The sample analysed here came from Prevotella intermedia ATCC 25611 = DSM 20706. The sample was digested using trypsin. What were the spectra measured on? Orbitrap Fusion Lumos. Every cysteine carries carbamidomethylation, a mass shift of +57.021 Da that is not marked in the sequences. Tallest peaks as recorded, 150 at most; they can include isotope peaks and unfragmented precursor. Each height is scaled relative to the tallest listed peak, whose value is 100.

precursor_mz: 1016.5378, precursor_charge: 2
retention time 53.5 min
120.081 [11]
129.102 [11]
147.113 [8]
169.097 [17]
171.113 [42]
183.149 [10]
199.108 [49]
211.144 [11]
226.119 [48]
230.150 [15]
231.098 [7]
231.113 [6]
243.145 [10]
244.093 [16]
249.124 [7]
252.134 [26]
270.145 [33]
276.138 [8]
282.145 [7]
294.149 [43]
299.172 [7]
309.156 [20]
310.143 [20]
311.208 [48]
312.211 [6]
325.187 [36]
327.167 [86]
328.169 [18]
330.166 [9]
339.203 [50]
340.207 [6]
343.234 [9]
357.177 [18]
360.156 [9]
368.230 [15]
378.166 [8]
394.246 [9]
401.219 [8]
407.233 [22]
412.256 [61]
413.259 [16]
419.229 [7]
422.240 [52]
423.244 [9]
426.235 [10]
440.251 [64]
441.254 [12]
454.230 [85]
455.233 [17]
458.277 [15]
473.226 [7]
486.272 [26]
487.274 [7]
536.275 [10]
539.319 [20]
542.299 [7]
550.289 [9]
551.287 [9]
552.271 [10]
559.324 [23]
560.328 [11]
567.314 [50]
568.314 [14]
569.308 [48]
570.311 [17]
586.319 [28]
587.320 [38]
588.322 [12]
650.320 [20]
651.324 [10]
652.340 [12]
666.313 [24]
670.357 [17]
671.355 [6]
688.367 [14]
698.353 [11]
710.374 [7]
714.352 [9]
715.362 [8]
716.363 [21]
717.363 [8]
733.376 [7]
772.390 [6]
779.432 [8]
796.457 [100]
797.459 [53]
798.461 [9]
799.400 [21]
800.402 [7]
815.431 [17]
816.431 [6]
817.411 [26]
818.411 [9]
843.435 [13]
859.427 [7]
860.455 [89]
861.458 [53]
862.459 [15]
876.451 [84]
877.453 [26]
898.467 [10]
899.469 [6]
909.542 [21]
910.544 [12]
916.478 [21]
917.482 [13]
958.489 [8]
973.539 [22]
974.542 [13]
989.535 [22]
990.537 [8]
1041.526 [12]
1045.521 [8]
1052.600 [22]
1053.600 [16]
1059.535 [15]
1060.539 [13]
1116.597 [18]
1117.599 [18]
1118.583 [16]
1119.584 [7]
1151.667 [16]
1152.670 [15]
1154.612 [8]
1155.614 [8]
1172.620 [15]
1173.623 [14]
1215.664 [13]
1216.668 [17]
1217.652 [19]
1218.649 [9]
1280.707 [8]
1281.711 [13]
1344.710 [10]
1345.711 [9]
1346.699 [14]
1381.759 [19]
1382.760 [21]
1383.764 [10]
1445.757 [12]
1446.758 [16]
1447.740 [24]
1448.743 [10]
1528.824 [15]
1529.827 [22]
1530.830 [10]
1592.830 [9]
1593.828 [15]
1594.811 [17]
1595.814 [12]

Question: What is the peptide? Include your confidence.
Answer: TPAGLFTEVE[Methyl]LPINEIM[Oxidation]K 0.90

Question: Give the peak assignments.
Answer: [(120.081, "F immonium"), (129.102, "y1-18"), (147.113, "y1"), (169.097, "internal-PA"), (171.113, "a2"), (183.149, "internal-LP-28"), (199.108, "b2"), (211.144, "internal-LP"), (226.119, "internal-PAG"), (230.150, "y2-64"), (231.098, "internal-TE"), (231.113, "internal-FT-18"), (244.093, "internal-NE"), (249.124, "internal-FT"), (252.134, "b3-18"), (270.145, "b3"), (276.138, "y2-18"), (294.149, "y2"), (299.172, "a4"), (309.156, "b4-18"), (325.187, "internal-PIN"), (327.167, "b4"), (328.169, "b4 iso1"), (330.166, "internal-TEV"), (339.203, "internal-PAGL"), (340.207, "internal-PAGL iso1"), (343.234, "y3-64"), (357.177, "internal-INE"), (360.156, "internal-FTE-18"), (378.166, "internal-FTE"), (407.233, "y3"), (412.256, "a5"), (413.259, "a5 iso1"), (419.229, "internal-GLFT"), (422.240, "b5-18"), (423.244, "b5-18 iso1"), (440.251, "b5"), (441.254, "b5 iso1"), (454.230, "internal-PINE"), (455.233, "internal-PINE iso1"), (473.226, "internal-TEVE[Methyl]"), (486.272, "internal-PAGLF"), (487.274, "internal-PAGLF iso1"), (536.275, "y4"), (550.289, "y9-17^2"), (559.324, "a6"), (560.328, "a6 iso1"), (567.314, "internal-PINEI"), (568.314, "internal-PINEI iso1"), (569.308, "b6-18"), (570.311, "b6-18 iso1"), (586.319, "y5-64"), (587.320, "b6"), (588.322, "b6 iso1"), (650.320, "y5"), (651.324, "y5 iso1"), (670.357, "b7-18"), (671.355, "b7-18 iso1"), (688.367, "b7"), (714.352, "internal-PINEIM[Oxidation]"), (796.457, "y7-64"), (797.459, "y7-64 iso1"), (798.461, "y7-64 iso2"), (799.400, "b8-18"), (800.402, "b8-18 iso1"), (817.411, "b8"), (818.411, "b8 iso1"), (843.435, "y7-17"), (860.455, "y7"), (861.458, "y7 iso1"), (862.459, "y7 iso2"), (898.467, "b9-18"), (899.469, "b9-18 iso1"), (909.542, "y8-64"), (910.544, "y8-64 iso1"), (916.478, "b9"), (917.482, "b9 iso1"), (973.539, "y8"), (974.542, "y8 iso1"), (1041.526, "b10-18"), (1052.600, "y9-64"), (1053.600, "y9-64 iso1"), (1059.535, "b10"), (1060.539, "b10 iso1"), (1116.597, "y9"), (1117.599, "y9 iso1"), (1151.667, "y10-64"), (1152.670, "y10-64 iso1"), (1154.612, "b11-18"), (1155.614, "b11-18 iso1"), (1172.620, "b11"), (1173.623, "b11 iso1"), (1215.664, "y10"), (1216.668, "y10 iso1"), (1280.707, "y11-64"), (1344.710, "y11"), (1345.711, "y11 iso1"), (1381.759, "y12-64"), (1382.760, "b13"), (1383.764, "b13 iso1"), (1445.757, "y12"), (1446.758, "y12 iso1"), (1528.824, "y13-64"), (1529.827, "y13-64 iso1"), (1530.830, "y13-64 iso2"), (1592.830, "y13"), (1593.828, "y13 iso1")]